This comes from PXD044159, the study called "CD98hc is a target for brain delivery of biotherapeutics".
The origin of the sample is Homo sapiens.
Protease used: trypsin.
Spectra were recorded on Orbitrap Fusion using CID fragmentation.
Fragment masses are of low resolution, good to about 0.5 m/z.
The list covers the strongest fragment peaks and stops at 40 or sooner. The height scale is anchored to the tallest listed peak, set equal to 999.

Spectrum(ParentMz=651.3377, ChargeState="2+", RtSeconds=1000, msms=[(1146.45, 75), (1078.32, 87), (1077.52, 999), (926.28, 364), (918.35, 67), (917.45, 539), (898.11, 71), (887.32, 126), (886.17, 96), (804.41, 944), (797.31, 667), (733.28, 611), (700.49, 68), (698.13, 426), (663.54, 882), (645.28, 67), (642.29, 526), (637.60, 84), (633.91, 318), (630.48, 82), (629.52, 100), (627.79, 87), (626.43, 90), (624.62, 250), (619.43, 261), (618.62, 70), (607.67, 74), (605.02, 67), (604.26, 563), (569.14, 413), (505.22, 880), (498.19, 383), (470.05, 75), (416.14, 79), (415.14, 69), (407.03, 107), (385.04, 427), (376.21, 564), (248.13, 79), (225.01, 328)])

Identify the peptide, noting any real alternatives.
#1 SHC[+57.0215]IAEVEK[+229.1629] | 99%

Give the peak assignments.
225.01 b2, 376.21 y1, 385.04 b3, 470.05 a4, 498.19 b4, 505.22 y2, 569.14 b5, 604.26 y3, 607.67 y8²⁺, 642.29 precursor-H2O²⁺, 698.13 b6, 733.28 y4, 797.31 b7, 804.41 y5, 917.45 y6, 918.35 y6+i, 926.28 b8, 1077.52 y7, 1078.32 y7+i

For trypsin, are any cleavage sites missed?
There are none.

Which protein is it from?
Albumin (ALB, P02769, Bos taurus), residues 310 to 318.

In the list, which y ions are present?
y1, y2, y3, y4, y5, y6, y7 and y8.